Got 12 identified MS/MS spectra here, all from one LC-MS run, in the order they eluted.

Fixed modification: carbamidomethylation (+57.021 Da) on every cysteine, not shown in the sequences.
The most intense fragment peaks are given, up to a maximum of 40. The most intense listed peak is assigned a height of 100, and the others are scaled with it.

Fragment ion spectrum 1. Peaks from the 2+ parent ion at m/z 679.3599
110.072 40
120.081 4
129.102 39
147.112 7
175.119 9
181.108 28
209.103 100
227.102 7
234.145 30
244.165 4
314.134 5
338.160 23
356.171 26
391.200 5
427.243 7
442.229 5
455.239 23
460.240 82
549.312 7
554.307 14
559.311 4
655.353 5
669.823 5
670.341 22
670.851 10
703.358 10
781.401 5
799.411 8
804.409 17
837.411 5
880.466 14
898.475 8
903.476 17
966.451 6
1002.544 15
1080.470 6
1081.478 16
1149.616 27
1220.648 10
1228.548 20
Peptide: HAFVVTGSVPESK [secure, 99%]
Intensity explained: 86%
Ions assigned: imm H = 110.072; imm F = 120.081; y1-H2O = 129.102; y1 = 147.112; a2 = 181.108; b2 = 209.103; int PE = 227.102; y2 = 234.145; int PES = 314.134; b3-H2O = 338.160; b3 = 356.171; b8-H2O^2 = 391.200; a4 = 427.243; y4-H2O = 442.229; b4 = 455.239; y4 = 460.240; b5 = 554.307; y5 = 559.311; b6 = 655.353; parent-NH3^2 = 670.851; y7 = 703.358; b8-H2O = 781.401; b8 = 799.411; y8 = 804.409; b9-H2O = 880.466; b9 = 898.475; y9 = 903.476; y10 = 1002.544; y11 = 1149.616; y12 = 1220.648

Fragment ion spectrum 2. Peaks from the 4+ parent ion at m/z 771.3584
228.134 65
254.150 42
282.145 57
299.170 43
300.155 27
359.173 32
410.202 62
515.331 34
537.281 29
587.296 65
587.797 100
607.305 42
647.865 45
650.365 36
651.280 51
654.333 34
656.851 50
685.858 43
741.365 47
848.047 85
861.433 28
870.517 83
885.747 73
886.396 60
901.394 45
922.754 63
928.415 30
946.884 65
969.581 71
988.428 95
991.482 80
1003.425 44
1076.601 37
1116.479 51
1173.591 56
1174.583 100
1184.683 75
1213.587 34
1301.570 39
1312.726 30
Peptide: EAVQLSAQHLISCDTQGQQSCSGGHLDR [probable, 90%]
Intensity explained: 39%
Ions assigned: b3-H2O = 282.145; int AVQ = 299.170; b3 = 300.155; b4-H2O = 410.202; y12^2 = 651.280; y6 = 654.333; y7 = 741.365; y23^3 = 848.047; y24^3 = 885.747; y8 = 901.394; y25^3 = 928.415; y17^2 = 946.884; y9 = 988.428; y18^2 = 1003.425; y10 = 1116.479; y12 = 1301.570

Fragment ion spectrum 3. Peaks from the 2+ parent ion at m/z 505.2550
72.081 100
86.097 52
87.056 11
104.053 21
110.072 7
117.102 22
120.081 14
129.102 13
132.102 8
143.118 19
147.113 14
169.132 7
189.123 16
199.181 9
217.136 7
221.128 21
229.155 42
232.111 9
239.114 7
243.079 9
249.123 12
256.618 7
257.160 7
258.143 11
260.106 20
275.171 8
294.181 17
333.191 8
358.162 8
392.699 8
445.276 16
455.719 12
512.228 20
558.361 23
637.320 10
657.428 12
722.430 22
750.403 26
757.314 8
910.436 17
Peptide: VCLDEVFK [secure, 99%]
Intensity explained: 46%
Ions assigned: imm V = 72.081; imm L/I = 86.097; imm F = 120.081; y1-H2O = 129.102; y1 = 147.113; a2 = 232.111; b2 = 260.106; y2 = 294.181; int LDE = 358.162; y7^2 = 455.719; y5 = 637.320; y6 = 750.403; y7 = 910.436

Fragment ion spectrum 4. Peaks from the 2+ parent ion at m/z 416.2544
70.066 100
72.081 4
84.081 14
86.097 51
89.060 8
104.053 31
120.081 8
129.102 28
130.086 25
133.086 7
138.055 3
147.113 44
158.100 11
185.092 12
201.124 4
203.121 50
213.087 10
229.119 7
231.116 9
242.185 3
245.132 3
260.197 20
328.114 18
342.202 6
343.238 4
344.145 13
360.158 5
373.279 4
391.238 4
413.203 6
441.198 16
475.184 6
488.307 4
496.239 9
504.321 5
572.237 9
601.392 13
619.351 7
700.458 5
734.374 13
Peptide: MVIDILK [secure, 99%]
Intensity explained: 54%
Ions assigned: imm V = 72.081; imm K-NH3 = 84.081; imm L/I = 86.097; imm M = 104.053; y1-H2O = 129.102; y1-NH3 = 130.086; y1 = 147.113; int ID-CO = 201.124; a2 = 203.121; int ID = 229.119; b2 = 231.116; y2-H2O = 242.185; y2 = 260.197; int IDI = 342.202; y3 = 373.279; y4 = 488.307; y5 = 601.392; y6 = 700.458

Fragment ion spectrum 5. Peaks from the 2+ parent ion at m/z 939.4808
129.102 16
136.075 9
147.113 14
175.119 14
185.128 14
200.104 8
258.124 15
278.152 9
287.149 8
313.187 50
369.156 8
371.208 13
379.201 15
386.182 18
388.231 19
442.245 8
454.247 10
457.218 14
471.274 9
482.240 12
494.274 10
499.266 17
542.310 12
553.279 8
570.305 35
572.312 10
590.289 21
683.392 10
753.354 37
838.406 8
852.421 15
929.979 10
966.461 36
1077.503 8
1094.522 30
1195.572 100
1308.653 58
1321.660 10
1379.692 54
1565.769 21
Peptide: LAQWAITQNVYSDNVR [secure, 99%]
Intensity explained: 84%
Ions assigned: imm Y = 136.075; y1 = 175.119; b2 = 185.128; int AQ = 200.104; int WA = 258.124; b3 = 313.187; int WAI = 371.208; int AQW = 386.182; y3 = 388.231; int AQWA = 457.218; a4 = 471.274; b4-NH3 = 482.240; b4 = 499.266; a5 = 542.310; b5-NH3 = 553.279; b5 = 570.305; y5 = 590.289; b6 = 683.392; y6 = 753.354; y14-H2O^2 = 838.406; y7 = 852.421; y8 = 966.461; y9-NH3 = 1077.503; y9 = 1094.522; y10 = 1195.572; y11 = 1308.653; y12 = 1379.692; y13 = 1565.769

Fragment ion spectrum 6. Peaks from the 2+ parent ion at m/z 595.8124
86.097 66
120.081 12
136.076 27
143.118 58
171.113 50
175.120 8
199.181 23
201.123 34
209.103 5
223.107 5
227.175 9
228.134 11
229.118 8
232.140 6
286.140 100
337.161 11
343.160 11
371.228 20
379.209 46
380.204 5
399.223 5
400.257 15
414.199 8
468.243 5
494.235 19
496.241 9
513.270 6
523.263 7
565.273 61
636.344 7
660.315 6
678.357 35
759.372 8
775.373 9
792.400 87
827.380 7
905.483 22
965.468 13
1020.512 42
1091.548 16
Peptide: VADINLADFGR [secure, 99%]
Intensity explained: 83%
Ions assigned: imm L/I = 86.097; imm F = 120.081; a2 = 143.118; b2 = 171.113; y1 = 175.120; int DI-CO = 201.123; int IN = 228.134; int DI = 229.118; y2 = 232.140; b3 = 286.140; int DIN = 343.160; a4 = 371.228; y3 = 379.209; b4 = 399.223; int ADIN = 414.199; y4 = 494.235; b5-NH3 = 496.241; b5 = 513.270; y5 = 565.273; y6 = 678.357; y7-NH3 = 775.373; y7 = 792.400; y8 = 905.483; y9 = 1020.512; y10 = 1091.548

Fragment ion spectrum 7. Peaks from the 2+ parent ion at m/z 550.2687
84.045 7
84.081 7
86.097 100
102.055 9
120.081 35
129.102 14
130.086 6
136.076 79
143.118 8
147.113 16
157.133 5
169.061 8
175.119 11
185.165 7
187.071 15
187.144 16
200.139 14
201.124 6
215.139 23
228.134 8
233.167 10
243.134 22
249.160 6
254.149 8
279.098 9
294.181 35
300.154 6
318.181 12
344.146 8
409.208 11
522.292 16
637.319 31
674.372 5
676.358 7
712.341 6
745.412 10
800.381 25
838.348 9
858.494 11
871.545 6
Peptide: EGLYDLDFK [secure, 99%]
Intensity explained: 68%
Ions assigned: imm E-H2O = 84.045; imm K-NH3 = 84.081; imm L/I = 86.097; a1 = 102.055; imm F = 120.081; y1-H2O = 129.102; y1-NH3 = 130.086; imm Y = 136.076; y1 = 147.113; b2-H2O = 169.061; b2 = 187.071; int YD = 279.098; y2 = 294.181; b3 = 300.154; int DLD = 344.146; y3 = 409.208; y4 = 522.292; y5 = 637.319; y6 = 800.381

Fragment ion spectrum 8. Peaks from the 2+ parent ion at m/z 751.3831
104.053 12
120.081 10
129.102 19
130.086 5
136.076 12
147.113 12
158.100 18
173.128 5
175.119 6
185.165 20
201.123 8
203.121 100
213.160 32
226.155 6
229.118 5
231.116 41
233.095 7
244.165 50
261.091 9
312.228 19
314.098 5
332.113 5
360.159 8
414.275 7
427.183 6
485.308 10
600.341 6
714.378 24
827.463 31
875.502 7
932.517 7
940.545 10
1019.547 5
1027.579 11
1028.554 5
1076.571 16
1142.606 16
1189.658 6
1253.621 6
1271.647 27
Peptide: MVEDSLLNDAGLPK [secure, 99%]
Intensity explained: 68%
Ions assigned: imm M = 104.053; y1-H2O = 129.102; y1-NH3 = 130.086; y1 = 147.113; int SL-CO = 173.128; int SL = 201.123; a2 = 203.121; y2-H2O = 226.155; int VE = 229.118; b2 = 231.116; y2 = 244.165; b3 = 360.159; y4 = 414.275; y5 = 485.308; y6 = 600.341; y7 = 714.378; y8 = 827.463; y9 = 940.545; y10 = 1027.579; y11 = 1142.606; y12 = 1271.647

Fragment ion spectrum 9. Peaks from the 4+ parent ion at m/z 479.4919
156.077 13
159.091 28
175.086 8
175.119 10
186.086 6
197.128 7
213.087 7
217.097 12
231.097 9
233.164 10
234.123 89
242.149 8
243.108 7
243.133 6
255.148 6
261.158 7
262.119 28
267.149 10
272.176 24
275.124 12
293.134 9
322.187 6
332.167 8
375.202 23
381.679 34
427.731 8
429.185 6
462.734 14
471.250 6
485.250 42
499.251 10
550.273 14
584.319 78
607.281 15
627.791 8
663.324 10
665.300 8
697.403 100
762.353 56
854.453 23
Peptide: GALEGALGGQWIPDTGVHH [probable, 90%]
Intensity explained: 28%
Ions assigned: y1 = 156.077; imm W = 159.091; b3 = 242.149; int GGQ = 243.108; y2-H2O = 275.124; y2 = 293.134; y7^2 = 381.679; int GGQW = 429.185; b6 = 499.251; y5 = 550.273; int PDTGVH = 607.281; y6 = 665.300; y7 = 762.353
Probably mixed in: NFLVYFR (2+, m/z 479.76): y1 = 175.119; b2 = 262.119; y2 = 322.187; b3 = 375.202; y3 = 485.250; y4 = 584.319; y5 = 697.403

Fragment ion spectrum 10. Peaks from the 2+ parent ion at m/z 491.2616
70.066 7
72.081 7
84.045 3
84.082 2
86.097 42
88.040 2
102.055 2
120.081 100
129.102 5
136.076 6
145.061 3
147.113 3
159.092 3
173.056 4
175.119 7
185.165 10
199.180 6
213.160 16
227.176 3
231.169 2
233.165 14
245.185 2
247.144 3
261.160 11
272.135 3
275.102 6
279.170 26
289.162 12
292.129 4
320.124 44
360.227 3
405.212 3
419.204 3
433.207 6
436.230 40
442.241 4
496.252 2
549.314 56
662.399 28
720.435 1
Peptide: DGFIIFGGR [secure, 99%]
Intensity explained: 78%
Ions assigned: imm L/I = 86.097; a1 = 88.040; imm F = 120.081; a2 = 145.061; b2 = 173.056; y1 = 175.119; int II-CO = 199.180; int II = 227.176; int FI-CO = 233.165; int FI = 261.160; y3-NH3 = 272.135; y3 = 289.162; a3 = 292.129; b3 = 320.124; a4 = 405.212; y4-NH3 = 419.204; b4 = 433.207; y4 = 436.230; y5 = 549.314; y6 = 662.399

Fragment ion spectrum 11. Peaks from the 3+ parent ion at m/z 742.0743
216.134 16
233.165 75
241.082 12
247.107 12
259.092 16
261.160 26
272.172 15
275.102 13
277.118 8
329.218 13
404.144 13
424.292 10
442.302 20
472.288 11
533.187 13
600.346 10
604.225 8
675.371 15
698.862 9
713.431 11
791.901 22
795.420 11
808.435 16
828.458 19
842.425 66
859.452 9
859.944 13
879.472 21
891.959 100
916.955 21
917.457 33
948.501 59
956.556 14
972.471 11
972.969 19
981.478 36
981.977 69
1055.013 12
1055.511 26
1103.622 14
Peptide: LSKIVTWMQSWIRGYLSR [probable, 90%]
Intensity explained: 34%
Ions assigned: b3 = 329.218; b4-H2O = 424.292; b4 = 442.302; y16^3 = 675.371; y11^2 = 698.862; y12^2 = 791.901; y13^2 = 842.425; y14^2 = 891.959; y15^2 = 948.501

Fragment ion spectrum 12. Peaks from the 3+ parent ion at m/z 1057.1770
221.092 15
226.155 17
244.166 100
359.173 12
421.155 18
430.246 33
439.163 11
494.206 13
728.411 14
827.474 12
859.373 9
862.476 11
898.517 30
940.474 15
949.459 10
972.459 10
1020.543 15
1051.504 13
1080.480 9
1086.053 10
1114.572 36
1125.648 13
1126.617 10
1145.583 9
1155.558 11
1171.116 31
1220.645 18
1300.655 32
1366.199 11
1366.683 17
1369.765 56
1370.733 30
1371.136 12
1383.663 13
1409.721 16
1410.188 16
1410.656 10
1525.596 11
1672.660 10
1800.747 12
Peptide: YGMSMCVLGMHEEFKPFNIAVNALWPK [secure, 99%]
Intensity explained: 73%
Ions assigned: b2 = 221.092; y2-H2O = 226.155; y2 = 244.166; int PFN = 359.173; b4-H2O = 421.155; y3 = 430.246; b4 = 439.163; y6 = 728.411; y7 = 827.474; y8 = 898.517; y17^2 = 1020.543; parent-NH3^3 = 1051.504; y18^2 = 1086.053; y19^2 = 1114.572; y10 = 1125.648; y20^2 = 1171.116; y21^2 = 1220.645; y22^2 = 1300.655; y23^2 = 1366.199; y12 = 1369.765; y24^2 = 1409.721; b13 = 1525.596; b14 = 1672.660; b15 = 1800.747

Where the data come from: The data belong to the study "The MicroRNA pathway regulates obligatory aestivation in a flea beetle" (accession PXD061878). Organism(s): Psylliodes chrysocephalus. Recorded for this sample: material: whole body, adult females (pool of 4). Protease: trypsin. Instrument = Q Exactive; fragmentation = HCD.